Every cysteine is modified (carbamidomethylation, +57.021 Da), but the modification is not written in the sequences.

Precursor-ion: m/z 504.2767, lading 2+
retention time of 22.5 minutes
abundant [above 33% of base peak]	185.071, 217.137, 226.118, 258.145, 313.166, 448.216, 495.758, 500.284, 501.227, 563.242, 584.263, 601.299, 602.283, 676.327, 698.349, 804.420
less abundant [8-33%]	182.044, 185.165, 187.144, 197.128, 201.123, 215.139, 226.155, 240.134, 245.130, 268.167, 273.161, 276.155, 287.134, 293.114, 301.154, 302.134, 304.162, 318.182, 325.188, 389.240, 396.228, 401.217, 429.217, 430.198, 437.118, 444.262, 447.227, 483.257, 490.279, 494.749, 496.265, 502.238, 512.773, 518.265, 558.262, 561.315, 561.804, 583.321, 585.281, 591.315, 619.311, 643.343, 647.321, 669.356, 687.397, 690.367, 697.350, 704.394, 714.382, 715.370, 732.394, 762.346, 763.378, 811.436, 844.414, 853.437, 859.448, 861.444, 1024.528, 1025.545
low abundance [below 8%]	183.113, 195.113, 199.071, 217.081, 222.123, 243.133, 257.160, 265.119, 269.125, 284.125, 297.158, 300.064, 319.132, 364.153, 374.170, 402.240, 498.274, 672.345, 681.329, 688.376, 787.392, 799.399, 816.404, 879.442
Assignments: 602.28 (b5-NH3), 258.15 (y2-H2O), 601.30 (b5-H2O), 495.76 (parent-NH3^2), 501.23 (b4-NH3), 619.31 (b5), 430.20 (b3-NH3), 276.16 (y2), 690.37 (y6), 853.44 (y7), 301.15 (b2-NH3), 714.38 (b6-H2O), 518.27 (b4), 318.18 (b2), 732.39 (b6), 389.24 (y3), 561.32 (y5), 447.23 (b3), 490.28 (y4), 861.44 (b7), 715.37 (b6-NH3), 704.39 (a6), 591.32 (a5), 302.13 (int. EAT), 844.41 (b7-NH3), 429.22 (b3-H2O), 284.13 (int. EAT-H2O), 672.35 (y6-H2O), 364.15 (int. YEA)
Peptide matches:
- [Delta:H(2)C(2)]-KYEATLEK: probable, 85%
Calculated mass: 1006.5335 Da | Mass error: +5.3 ppm | Share of listed intensity explained: 35% | Cleavages seen: 7 of 7 | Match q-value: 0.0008 | Precursor neutral mass: 1006.539 Da | Residues the ladder does not order: none

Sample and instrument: Protein cleavage by trypsin. Instrument and fragmentation method: Q Exactive, HCD.